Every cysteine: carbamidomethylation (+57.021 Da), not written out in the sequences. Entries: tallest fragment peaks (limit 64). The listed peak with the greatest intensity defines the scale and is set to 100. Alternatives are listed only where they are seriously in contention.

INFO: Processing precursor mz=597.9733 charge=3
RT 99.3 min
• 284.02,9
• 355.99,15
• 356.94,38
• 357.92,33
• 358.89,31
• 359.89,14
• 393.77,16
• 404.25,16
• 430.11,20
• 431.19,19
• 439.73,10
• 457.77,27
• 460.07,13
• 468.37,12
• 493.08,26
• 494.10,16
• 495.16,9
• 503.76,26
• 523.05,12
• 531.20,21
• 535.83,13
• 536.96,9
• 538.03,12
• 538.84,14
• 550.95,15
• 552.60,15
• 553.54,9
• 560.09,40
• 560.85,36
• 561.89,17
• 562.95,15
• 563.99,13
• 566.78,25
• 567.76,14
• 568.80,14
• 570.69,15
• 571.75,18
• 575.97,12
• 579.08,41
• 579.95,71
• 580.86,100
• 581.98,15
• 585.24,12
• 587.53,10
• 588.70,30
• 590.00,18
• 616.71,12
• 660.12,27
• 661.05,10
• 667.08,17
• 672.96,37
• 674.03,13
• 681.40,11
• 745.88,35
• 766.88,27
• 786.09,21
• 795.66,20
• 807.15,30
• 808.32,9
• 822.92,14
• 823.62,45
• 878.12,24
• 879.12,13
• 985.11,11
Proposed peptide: DSVEEIIQAFEAEALK
Confidence: confident
Close rivals: none close
Intensity explained: 38%
Bonds covered: 12 of 15
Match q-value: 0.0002
Fragment annotation:
| m/z | ion |
|---|---|
| 439.73 | y8^2 |
| 457.77 | b8^2 |
| 460.07 | y4 |
| 493.08 | b9^2 |
| 503.76 | y9^2 |
| 531.20 | y5 |
| 560.09 | b5 or y10^2 |
| 566.78 | b10^2 |
| 616.71 | y11^2 |
| 660.12 | y6 |
| 661.05 | y6 iso1 |
| 672.96 | b6 |
| 674.03 | b6 iso1 |
| 681.40 | y12^2 |
| 745.88 | y13^2 |
| 766.88 | b14^2 |
| 786.09 | b7 |
| 807.15 | y7 |
| 808.32 | y7 iso1 |
| 823.62 | b15^2 |
| 878.12 | y8 |
| 879.12 | y8 iso1 |
| 985.11 | b9 |

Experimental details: Cleavage enzyme: trypsin. How were the ions fragmented? By CID. Fragments were measured at unit resolution, so match them within 0.5 m/z.